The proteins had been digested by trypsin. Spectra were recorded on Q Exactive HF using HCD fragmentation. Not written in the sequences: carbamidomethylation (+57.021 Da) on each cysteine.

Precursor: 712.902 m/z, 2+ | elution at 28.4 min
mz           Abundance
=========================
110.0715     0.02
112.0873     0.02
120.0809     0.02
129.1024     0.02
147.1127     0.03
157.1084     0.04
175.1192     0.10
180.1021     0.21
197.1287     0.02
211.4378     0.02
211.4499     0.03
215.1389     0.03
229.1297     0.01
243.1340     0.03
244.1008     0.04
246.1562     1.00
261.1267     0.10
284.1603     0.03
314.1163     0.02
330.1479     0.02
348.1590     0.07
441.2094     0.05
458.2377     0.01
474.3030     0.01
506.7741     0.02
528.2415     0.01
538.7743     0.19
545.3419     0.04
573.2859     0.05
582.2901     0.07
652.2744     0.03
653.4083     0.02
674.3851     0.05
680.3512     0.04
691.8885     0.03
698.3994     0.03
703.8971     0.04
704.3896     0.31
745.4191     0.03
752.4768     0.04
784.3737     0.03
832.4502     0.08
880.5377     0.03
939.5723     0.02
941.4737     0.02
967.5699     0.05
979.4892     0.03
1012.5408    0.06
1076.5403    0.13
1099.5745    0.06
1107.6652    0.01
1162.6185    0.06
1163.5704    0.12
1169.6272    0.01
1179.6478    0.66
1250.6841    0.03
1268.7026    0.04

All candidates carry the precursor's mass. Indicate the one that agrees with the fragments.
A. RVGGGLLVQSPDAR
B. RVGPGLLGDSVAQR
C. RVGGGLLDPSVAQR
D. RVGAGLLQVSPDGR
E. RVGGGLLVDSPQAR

A, sequence RVGGGLLVQSPDAR. Tally of matched b and y ions: 11 for A, 4 for B, 5 for C, 4 for D and 8 for E.

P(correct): 0.99
Peak identities:
m/z 112.0873: immonium R-NH3
m/z 157.1084: y1-H2O
m/z 175.1192: y1
m/z 229.1297: y2-NH3
m/z 246.1562: y2
m/z 441.2094: y4-NH3
m/z 458.2377: y4
m/z 528.2415: y5-NH3
m/z 653.4083: b7
m/z 703.8971: parent-H2O^2
m/z 704.3896: parent-NH3^2
m/z 752.4768: b8
m/z 880.5377: b9
m/z 939.5723: a10
m/z 967.5699: b10
m/z 1162.6185: b12-NH3
m/z 1169.6272: y12
m/z 1179.6478: b12
m/z 1250.6841: b13
m/z 1268.7026: y13
Probably co-isolated: LM[Oxidation]SPM[Oxidation]SAEATVVR, charge 2, m/z 712.35; its peaks: b2 261.1267, b3 348.1590, y4 474.3030, y5 545.3419, y6 674.3851, y7 745.4191, y8 832.4502, y9 979.4892, y10 1076.5403, y11 1163.5704